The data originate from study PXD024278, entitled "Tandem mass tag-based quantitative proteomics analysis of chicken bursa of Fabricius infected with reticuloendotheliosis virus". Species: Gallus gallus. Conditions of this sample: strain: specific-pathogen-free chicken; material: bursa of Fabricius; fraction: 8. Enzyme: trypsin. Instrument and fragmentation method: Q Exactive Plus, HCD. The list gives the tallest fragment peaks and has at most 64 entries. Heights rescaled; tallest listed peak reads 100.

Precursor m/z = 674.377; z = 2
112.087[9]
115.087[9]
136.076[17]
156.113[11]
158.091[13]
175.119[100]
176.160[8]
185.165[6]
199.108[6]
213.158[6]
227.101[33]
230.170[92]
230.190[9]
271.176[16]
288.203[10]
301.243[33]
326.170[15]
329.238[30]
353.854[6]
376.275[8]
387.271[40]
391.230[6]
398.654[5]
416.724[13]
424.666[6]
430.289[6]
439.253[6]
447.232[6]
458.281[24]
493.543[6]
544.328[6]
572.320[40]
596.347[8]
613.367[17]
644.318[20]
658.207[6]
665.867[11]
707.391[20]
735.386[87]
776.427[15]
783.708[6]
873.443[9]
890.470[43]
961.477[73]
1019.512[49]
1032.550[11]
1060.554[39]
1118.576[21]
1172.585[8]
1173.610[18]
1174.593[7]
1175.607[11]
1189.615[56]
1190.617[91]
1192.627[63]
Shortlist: {"(+229.16)-VENYPEVIR": "99%"}
Molecular formula: C58[13C]4H99N14[15N]O18
Explained intensity: 68%
Bonds covered: 7 of 8
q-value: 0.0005
Protein: Exportin-7 (XPO7, Q5ZLT0)
Residues: 349-357
Measured neutral mass: 1346.739 Da
Order taken from the database: P5-E6
Identified fragments: [(175.119, "y1 +R"), (288.203, "y2 +I"), (387.271, "y3 +V"), (613.367, "y5 +PE"), (776.427, "y6 +Y"), (890.470, "y7 +N"), (1019.512, "y8 +E"), (329.238, "b1 +(+229.16)-V"), (458.281, "b2 +E"), (572.320, "b3 +N"), (735.386, "b4 +Y"), (961.477, "b6 +PE"), (1060.554, "b7 +V"), (158.091, "y1-17"), (271.176, "y2-17"), (873.443, "y7-17"), (301.243, "a1"), (430.289, "a2"), (544.328, "a3"), (707.391, "a4"), (1032.550, "a7"), (665.867, "prec-17^2+"), (185.165, "internal VI-28"), (199.108, "internal PE-28"), (213.158, "internal VI"), (227.101, "internal PE"), (326.170, "internal PEV"), (439.253, "internal PEVI"), (112.087, "imm(R-17)"), (136.076, "imm(Y)"), (230.170, "tag ion")]